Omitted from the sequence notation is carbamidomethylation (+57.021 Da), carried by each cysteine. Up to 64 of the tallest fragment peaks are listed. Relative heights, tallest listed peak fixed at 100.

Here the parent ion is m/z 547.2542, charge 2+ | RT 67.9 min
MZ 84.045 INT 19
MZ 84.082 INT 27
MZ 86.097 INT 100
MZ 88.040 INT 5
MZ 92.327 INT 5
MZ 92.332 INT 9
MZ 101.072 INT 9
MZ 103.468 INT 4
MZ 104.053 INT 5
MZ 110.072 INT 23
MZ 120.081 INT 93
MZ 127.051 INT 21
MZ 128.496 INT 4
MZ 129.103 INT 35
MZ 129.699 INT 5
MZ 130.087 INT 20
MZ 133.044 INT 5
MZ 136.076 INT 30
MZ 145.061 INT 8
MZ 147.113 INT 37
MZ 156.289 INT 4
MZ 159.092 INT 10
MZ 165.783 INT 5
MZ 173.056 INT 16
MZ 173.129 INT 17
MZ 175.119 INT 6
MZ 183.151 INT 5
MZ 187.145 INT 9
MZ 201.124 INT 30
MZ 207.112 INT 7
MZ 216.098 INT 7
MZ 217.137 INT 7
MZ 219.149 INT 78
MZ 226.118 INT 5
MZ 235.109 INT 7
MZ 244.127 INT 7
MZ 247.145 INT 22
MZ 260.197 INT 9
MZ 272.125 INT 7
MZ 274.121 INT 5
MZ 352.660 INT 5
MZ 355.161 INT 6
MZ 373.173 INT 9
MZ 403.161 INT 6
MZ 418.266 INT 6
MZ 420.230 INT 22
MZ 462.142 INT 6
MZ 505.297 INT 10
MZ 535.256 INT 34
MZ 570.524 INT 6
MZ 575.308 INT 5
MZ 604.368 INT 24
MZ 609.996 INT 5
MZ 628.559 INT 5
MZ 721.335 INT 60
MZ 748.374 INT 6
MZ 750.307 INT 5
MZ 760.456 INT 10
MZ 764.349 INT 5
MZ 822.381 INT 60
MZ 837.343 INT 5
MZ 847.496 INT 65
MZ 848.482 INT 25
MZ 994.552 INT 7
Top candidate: GDVTWDCIK
Reliability: 99%
Other possibilities: none in contention
Theoretical neutral mass: 1092.4910 Da; Precursor mass error: +2.6 ppm; Bond coverage: 7 of 8; Source protein: Transmembrane protein 214 (Tmem214, Q8BM55); Location: 647-655; Organism: Mus musculus; Residues the ladder does not order: G1-D2
Interpreted peaks:
- y1, 147.113
- y2, 260.197
- y3, 420.230
- y4, 535.256
- y5, 721.335
- y6, 822.381
- b2, 173.056
- b3, 272.125
- b4, 373.173
- y1-H2O, 129.103
- y1-NH3, 130.087
- y5-NH3^2, 352.660
- b4-H2O, 355.161
- a2, 145.061
- a3, 244.127
- int TWD, 403.161
- int WDC, 462.142
- Imm-K-NH3, 84.082
- Imm-L/I, 86.097
- Imm-D, 88.040
- Imm-C(cam), 133.044
- Imm-W, 159.092
Probably mixed in: VFSGVVSTGLK (2+, m/z 547.32): b2 247.145, y4 418.266, y5 505.297, y6 604.368, y8 760.456, y9 847.496

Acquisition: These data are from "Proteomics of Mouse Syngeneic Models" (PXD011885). Organism of origin: Mus musculus. Sample conditions: strain: A20; tumor type: B cell lymphoma; extract: membrane-enriched fraction. For digestion, trypsin was used. Peptides were fragmented with HCD and the spectra were recorded on Q Exactive.